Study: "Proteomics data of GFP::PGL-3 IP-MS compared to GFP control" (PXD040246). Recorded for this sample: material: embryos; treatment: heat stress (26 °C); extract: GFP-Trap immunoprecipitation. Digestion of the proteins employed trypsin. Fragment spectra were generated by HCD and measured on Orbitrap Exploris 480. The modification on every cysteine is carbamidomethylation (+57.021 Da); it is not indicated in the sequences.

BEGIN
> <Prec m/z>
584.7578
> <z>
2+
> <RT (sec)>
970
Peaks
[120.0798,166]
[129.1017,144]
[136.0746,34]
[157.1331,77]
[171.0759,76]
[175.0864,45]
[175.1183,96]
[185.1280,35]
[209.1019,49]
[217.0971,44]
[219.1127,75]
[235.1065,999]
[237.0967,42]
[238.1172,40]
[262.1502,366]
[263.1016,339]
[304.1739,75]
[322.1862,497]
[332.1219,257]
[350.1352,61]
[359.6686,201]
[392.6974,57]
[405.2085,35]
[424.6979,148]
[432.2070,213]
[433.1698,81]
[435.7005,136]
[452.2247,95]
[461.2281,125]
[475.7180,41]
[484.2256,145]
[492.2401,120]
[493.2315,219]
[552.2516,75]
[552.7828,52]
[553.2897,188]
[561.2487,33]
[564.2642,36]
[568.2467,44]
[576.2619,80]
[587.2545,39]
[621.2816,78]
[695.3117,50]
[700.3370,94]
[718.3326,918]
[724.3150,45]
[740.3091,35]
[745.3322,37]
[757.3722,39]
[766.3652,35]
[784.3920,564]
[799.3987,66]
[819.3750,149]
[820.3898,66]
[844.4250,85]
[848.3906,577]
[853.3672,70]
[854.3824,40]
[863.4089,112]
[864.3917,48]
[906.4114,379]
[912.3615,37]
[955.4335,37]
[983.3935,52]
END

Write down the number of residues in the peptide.
11 amino acid residues.

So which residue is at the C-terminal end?
The residue is lysine (K).

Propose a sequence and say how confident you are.
DFSTPESSGNK (prob. 0.99)

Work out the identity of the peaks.
120.0798 → Imm-F
129.1017 → y1-H2O
235.1065 → a2
263.1016 → b2
332.1219 → b3-H2O
350.1352 → b3
359.6686 → y7^2
405.2085 → y4
433.1698 → b4-H2O
492.2401 → y5
621.2816 → y6
718.3326 → y7
819.3750 → y8
906.4114 → y9

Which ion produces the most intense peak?
m/z 235.1065 is labelled a2, which refers to the first 2 residues (DF), charge 1+, minus CO.

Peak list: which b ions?
b2 and b3.

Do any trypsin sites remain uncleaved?
Zero.

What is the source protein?
RNA polymerase-associated protein RTF1 homolog (rtfo-1, G5EBY0), residues 566 to 576.